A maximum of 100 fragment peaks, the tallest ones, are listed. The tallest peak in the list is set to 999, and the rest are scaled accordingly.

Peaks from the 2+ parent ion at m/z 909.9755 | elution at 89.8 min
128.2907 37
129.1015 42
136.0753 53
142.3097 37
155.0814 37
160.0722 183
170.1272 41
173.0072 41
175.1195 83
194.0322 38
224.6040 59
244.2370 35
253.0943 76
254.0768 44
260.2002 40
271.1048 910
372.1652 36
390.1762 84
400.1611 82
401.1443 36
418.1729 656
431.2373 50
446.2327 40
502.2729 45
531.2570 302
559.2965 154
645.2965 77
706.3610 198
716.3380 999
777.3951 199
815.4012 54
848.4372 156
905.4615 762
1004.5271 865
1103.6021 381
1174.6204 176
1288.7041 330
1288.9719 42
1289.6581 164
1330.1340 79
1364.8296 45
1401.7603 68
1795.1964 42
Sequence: [+27.9949]-NQFLNAVVGAAFGAAGQR [0.90]
Modifications: formylation on the N-terminus
Formula: C80H123N25O24
Explained intensity: 82%
Bonds covered: 14 of 17
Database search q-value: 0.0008
Taxon: Sordaria macrospora
Neutral mass: 1817.936 Da
Order not fixed by the main ion series: N1-Q2, A15-Q17
Interpreted peaks:
y1	175.1195
b2-H2O	253.0943
b2-NH3	254.0768
b2	271.1048
a3	390.1762
b3-H2O	400.1611
b3-NH3	401.1443
b3	418.1729
y4	431.2373
y5	502.2729
b4	531.2570
y6	559.2965
b5	645.2965
y7	706.3610
b6	716.3380
y8	777.3951
b7	815.4012
y9	848.4372
y10	905.4615
y11	1004.5271
y12	1103.6021
y13	1174.6204
y15	1401.7603

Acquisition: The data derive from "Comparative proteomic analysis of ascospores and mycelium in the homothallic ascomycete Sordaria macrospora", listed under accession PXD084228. The sample was prepared from Sordaria macrospora. Conditions of this sample: genotype: wild type; medium: SWG medium. Proteins were digested with trypsin. Instrument used: Q Exactive HF. Fragmentation used: HCD.